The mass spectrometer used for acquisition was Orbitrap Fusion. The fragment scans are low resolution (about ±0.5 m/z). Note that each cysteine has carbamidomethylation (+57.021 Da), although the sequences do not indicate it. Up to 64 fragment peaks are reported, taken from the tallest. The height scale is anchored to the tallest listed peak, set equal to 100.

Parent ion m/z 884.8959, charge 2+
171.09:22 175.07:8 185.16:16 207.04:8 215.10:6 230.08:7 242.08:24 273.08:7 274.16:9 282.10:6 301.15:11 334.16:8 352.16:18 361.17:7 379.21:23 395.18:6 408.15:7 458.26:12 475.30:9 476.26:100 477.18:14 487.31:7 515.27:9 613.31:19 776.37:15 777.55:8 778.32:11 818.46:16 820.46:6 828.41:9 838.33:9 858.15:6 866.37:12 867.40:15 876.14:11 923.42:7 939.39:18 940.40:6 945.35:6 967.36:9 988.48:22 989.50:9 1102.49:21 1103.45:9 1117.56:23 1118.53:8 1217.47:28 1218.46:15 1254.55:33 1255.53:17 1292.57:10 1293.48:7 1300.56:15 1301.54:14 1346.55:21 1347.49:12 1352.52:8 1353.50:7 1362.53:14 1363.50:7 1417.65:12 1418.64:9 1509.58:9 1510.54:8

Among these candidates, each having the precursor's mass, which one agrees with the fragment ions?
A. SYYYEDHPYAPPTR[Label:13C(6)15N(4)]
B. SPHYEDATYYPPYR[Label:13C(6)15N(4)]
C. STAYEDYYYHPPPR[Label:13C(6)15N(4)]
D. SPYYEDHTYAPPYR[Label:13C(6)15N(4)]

C. Matches among the b and y ions: 2 for A, 1 for B, 12 for C and 3 for D.

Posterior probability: 99%
Matched peaks: 171.09 (b2-H2O), 185.16 (y1), 242.08 (b3-H2O), 282.10 (y2), 361.17 (y3-H2O), 379.21 (y3), 395.18 (a4), 458.26 (y4-H2O), 476.26 (y4), 477.18 (y4 13C), 613.31 (y5), 776.37 (y6), 777.55 (y6 13C), 876.14 (precursor-H2O++), 939.39 (y7), 940.40 (y7 13C), 1102.49 (y8), 1103.45 (y8 13C), 1217.47 (y9), 1218.46 (y9 13C), 1293.48 (b10), 1346.55 (y10), 1347.49 (y10 13C), 1362.53 (a11), 1509.58 (y11), 1510.54 (y11 13C)